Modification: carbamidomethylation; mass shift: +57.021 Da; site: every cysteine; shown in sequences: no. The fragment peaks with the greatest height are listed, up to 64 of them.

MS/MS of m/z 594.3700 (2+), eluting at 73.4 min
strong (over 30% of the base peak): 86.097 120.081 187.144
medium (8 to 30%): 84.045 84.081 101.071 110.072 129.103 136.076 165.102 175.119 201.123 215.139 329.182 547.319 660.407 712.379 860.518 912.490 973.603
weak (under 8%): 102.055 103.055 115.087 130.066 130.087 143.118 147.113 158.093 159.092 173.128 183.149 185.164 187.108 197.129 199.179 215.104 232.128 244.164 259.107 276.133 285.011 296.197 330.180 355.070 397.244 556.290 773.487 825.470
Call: TIISLLSITAR - confident
Elemental formula: C53H98N14O16; Monoisotopic mass: 1186.7285 Da; Precursor error: -2.6 ppm; Explained intensity: 50%; Bond coverage: 6 of 10; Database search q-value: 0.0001
Peak assignments: 86.097: imm L/I, 187.144: a2, 215.139: b2, 860.518: y8, 175.119: y1, 973.603: y9, 201.123: int. IS, 660.407: y6, 547.319: y5, 173.128: int. IS-CO, 773.487: y7, 158.093: y1-NH3, 330.180: y3-NH3, 397.244: b4-H2O, 197.129: b2-H2O

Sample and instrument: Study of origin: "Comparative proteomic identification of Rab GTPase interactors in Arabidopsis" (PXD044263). Species sampled: Arabidopsis thaliana. Sample conditions: strain: Col-0; material: roots; treatment: naphthyl acetic acid; dose: 5 µM; time: 3 days after treatment (17 days growth); medium: 0.3x Murashige and Skoog, 1% sucrose, liquid; extract: anti-GFP co-immunoprecipitation of crosslinked microsomes. Cleaved with trypsin. The data come from Q Exactive.